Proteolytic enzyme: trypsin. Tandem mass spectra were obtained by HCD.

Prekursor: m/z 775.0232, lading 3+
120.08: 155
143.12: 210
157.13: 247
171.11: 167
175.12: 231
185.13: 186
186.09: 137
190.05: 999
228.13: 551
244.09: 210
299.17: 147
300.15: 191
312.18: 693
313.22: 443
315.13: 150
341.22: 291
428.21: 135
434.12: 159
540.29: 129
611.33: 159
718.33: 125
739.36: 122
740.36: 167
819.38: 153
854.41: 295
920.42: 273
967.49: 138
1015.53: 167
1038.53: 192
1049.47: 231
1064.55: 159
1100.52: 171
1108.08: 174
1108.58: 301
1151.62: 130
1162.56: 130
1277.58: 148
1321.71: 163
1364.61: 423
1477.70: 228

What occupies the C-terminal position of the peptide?
Arginine [R].

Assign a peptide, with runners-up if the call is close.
{"(ac)-M(ox)EDLDALLSDLETTTSHMSR": 0.99}

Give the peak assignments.
y1+ (175.12), y6+ (718.33), y7+ (819.38), y8+ (920.42), y9+ (1049.47), y11+ (1277.58), y12+ (1364.61), y13+ (1477.70), y13++ (739.36), b1+ (190.05), b3+ (434.12), int. LDA (300.15)
Likely interfering peptide: IGGILANELSVDEAALHAAVIAINEAIDHR (4+, m/z 774.67): b2+ (171.11), b3+ (228.13), y2+ (312.18), b4+ (341.22), y4+ (540.29), y5+ (611.33), y6+ (740.36), y7+ (854.41), y8+ (967.49), y9+ (1038.53), y10+ (1151.62)